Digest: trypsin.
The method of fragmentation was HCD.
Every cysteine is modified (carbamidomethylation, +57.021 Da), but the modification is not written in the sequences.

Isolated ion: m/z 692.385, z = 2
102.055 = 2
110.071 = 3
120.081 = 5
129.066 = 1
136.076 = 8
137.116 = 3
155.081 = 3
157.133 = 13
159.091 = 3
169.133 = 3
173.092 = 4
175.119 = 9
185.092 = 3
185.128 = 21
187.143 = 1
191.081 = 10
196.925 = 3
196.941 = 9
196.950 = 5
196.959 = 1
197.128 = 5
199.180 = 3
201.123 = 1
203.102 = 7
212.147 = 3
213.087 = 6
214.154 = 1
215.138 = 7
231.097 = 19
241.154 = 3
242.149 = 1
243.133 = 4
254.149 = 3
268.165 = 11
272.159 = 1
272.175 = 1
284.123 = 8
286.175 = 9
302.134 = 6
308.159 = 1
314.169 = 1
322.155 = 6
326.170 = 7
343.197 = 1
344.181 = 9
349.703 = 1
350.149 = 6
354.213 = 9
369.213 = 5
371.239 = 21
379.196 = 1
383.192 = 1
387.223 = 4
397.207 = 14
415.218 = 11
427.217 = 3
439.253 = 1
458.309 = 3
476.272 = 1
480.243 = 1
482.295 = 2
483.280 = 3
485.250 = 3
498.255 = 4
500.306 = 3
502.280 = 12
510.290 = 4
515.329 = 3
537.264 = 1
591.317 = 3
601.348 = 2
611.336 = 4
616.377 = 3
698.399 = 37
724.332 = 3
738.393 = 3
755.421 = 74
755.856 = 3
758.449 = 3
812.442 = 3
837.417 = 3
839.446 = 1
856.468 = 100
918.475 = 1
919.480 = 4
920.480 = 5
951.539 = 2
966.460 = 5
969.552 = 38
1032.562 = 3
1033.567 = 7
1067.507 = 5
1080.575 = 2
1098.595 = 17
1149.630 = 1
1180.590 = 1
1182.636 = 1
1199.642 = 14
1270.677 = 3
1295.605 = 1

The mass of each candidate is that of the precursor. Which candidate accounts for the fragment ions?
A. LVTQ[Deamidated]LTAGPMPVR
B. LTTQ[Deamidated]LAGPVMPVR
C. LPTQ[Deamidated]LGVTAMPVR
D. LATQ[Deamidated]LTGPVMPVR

Pick D, LATQ[Deamidated]LTGPVMPVR. Matching the b and y ions to the spectrum gives 4 for A, 9 for B, 6 for C and 15 for D.

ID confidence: 99%
Peaks accounted for: y1 +R 175.12, y3 +PV 371.24, y4 +M 502.28, y5 +V 601.35, y6 +P 698.40, y6++ 349.70, y7 +G 755.42, y8 +T 856.47, y9 +L 969.55, y10 +Q[Deamidated] 1098.60, y11 +T 1199.64, y12 +A 1270.68, b2 +LA 185.13, b3 +T 286.18, b4 +Q[Deamidated] 415.22, y3-NH3 354.21, y4-NH3 485.25, y7-NH3 738.39, y8-NH3 839.45, y9-H2O 951.54, y9-H2O++ 476.27, y10-H2O 1080.58, y11-H2O++ 591.32, b3-H2O 268.17, b4-H2O 397.21, b5-H2O 510.29, b6-H2O 611.34, a2 157.13, a4 387.22, internal GP 155.08, internal PV-CO 169.13, internal AT 173.09, internal LT-CO 187.14, internal PV 197.13, internal TQ[Deamidated]-CO 203.10, internal TQ[Deamidated]-H2O 213.09, internal LT 215.14, internal TQ[Deamidated] 231.10, internal Q[Deamidated]L 243.13, internal GPV 254.15, internal LTG 272.16, internal ATQ[Deamidated]-H2O 284.12, internal ATQ[Deamidated] 302.13, internal TQ[Deamidated]L-H2O 326.17, internal TQ[Deamidated]L 344.18, internal LTGP 369.21